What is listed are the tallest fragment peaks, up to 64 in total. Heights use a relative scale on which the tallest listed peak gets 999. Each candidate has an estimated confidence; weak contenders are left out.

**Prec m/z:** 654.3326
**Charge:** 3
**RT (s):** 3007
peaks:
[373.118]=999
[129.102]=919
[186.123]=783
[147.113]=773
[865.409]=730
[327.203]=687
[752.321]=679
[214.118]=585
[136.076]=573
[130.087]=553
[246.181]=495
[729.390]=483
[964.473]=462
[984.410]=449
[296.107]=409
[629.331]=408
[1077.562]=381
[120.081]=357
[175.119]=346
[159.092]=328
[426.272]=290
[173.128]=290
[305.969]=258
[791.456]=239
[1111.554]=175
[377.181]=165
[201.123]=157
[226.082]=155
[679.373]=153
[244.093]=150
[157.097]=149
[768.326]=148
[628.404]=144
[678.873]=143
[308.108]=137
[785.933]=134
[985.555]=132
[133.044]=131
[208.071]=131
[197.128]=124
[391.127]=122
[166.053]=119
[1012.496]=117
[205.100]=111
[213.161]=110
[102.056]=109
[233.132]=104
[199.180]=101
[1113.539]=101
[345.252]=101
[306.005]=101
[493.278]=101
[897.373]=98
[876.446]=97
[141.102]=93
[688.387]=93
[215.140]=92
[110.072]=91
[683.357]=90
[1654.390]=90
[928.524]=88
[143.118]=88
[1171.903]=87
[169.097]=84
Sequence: ENM[Oxidation]ITVSNAGHYSPVVVK
ID confidence: confident, 99%
PTMs: oxidation on M3; Formula: C85H137N23O28S; Monoisotopic mass: 1959.9724 Da; Share of listed intensity explained: 43%; Bonds covered: 12 of 17; Protein match: Sporulation stage II, protein E (CD630_26850, Q183C1); Species: Clostridioides difficile; Observed mass: 1959.976 Da
Assignments:
373.118: b(3)-H2O
129.102: y(1)-H2O
147.113: y(1)
136.076: Y immonium
130.087: y(1)-NH3
246.181: y(2)
729.390: y(14)++
629.331: y(12)++
173.128: y(3)++
791.456: y(7)
226.082: b(2)-H2O
679.373: y(13)++ iso1
244.093: b(2)
628.404: y(6)
678.873: y(13)++
785.933: y(15)++
985.555: y(9)
391.127: b(3)
102.056: a(1)
345.252: y(3)
493.278: y(9)++
110.072: H immonium
928.524: y(8)

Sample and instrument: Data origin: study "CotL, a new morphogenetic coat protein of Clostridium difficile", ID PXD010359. The sample originates from Clostridioides difficile 630. Conditions of this sample: strain: 630; material: spores; extract: total spore proteins, urea 8 M. The peptides result from digestion with trypsin. Fragmentation by HCD; spectra measured on Q Exactive HF.